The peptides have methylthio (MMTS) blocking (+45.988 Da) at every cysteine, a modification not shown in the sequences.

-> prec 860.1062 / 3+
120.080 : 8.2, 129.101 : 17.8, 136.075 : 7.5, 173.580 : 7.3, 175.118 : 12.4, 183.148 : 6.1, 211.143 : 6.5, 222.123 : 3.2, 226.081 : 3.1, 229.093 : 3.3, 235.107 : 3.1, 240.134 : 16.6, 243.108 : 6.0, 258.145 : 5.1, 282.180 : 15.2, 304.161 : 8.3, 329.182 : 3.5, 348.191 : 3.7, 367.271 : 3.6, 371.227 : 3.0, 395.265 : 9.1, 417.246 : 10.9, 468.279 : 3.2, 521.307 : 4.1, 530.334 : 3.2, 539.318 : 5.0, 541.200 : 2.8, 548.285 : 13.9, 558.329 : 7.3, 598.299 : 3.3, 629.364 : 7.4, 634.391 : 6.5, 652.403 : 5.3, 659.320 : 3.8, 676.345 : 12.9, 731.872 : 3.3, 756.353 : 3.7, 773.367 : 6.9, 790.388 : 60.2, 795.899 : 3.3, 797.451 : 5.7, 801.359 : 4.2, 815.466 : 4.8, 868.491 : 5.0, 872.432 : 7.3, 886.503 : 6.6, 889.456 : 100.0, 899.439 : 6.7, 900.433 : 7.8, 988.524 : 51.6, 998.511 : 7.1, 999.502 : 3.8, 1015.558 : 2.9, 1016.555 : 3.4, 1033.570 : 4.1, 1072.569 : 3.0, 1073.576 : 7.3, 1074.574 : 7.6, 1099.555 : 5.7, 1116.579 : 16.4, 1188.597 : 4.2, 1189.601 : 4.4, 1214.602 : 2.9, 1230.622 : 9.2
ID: EKPLALYAFSNNNQVVNQMLER (prob. 0.99)
PTMs: none
Theoretical neutral mass: 2577.3010 Da
Mass error: -1.6 ppm
Intensity explained: 80%
Cleavages seen: 17 of 21
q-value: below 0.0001
Measured neutral mass: 2577.297 Da
Residues whose order the peaks leave open: E1-K2, P3-L4, S10-N12
Peak annotations:
* 120.08 = immonium F
* 136.08 = immonium Y
* 175.12 = y1
* 183.15 = int(PL-CO)
* 211.14 = int(PL)
* 229.09 = int(NN)
* 235.11 = int(YA)
* 240.13 = b2-H2O
* 243.11 = int(NQ)
* 258.15 = b2
* 282.18 = int(PLA)
* 304.16 = y2
* 348.19 = int(ALY)
* 395.27 = int(PLAL)
* 417.25 = y3
* 468.28 = b4
* 521.31 = b5-H2O
* 539.32 = b5
* 548.29 = y4
* 558.33 = int(PLALY)
* 629.36 = int(PLALYA)
* 634.39 = b6-H2O
* 652.40 = b6
* 659.32 = y5-NH3
* 676.35 = y5
* 731.87 = b13++
* 790.39 = y6
* 795.90 = b14++
* 797.45 = b7-H2O
* 815.47 = b7
* 868.49 = b8-H2O
* 872.43 = y7-NH3
* 886.50 = b8
* 889.46 = y7
* 988.52 = y8
* 1015.56 = b9-H2O
* 1016.56 = b9-H2O iso1
* 1033.57 = b9
* 1099.56 = y9-NH3
* 1116.58 = y9
* 1230.62 = y10

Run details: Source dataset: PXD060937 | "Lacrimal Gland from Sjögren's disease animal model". This one is from Mus musculus. The sample: material: lacrimal gland; strain: BALB/c; health: healthy control; time: 38 weeks of age; extract: urea lysate, S-Trap tryptic digest. The proteins had been digested by trypsin. Mass spectrometer Orbitrap Fusion ETD, fragmentation HCD.